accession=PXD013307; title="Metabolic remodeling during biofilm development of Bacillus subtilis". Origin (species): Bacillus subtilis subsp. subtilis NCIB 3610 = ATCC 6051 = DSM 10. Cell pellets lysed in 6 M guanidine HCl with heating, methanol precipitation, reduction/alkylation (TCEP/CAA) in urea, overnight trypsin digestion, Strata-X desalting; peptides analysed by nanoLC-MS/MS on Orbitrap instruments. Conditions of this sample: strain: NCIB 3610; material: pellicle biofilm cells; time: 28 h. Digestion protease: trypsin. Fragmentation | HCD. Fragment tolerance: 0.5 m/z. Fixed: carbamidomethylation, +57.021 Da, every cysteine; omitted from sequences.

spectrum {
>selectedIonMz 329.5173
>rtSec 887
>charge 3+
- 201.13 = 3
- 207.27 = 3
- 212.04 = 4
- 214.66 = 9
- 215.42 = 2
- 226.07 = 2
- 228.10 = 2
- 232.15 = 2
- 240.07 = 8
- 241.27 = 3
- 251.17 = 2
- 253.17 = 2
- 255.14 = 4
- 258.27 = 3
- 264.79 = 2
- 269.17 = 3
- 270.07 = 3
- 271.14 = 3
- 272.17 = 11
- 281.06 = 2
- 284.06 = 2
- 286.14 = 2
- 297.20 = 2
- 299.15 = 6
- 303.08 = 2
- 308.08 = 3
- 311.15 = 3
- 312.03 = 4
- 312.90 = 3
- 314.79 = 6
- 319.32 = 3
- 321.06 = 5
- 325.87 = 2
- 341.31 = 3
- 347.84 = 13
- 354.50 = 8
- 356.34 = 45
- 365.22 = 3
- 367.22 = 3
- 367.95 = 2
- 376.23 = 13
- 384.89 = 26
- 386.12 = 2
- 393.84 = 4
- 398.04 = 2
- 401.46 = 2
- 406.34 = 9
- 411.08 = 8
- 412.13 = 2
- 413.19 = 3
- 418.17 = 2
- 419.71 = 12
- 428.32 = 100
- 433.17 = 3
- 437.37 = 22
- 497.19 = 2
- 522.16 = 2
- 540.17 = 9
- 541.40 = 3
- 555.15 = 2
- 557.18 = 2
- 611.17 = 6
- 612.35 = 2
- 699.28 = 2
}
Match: LSGTAERPR
Estimated confidence: 99%
Close rivals: n/a
Error: -0.4 ppm
Share of listed intensity explained: 51%
Protein: Large ribosomal subunit protein uL18 (rplR, P46899)
Protein positions: 22-30
Precursor neutral mass: 985.530 Da
Peak assignments:
| m/z | ion |
|---|---|
| 272.17 | y2 |
| 428.32 | y3 |
| 214.66 | y3++ |
| 437.37 | y8++ |
| 201.13 | b2 |
| 258.27 | b3 |
| 356.34 | y6-H2O++ |
| 384.89 | y7-H2O++ |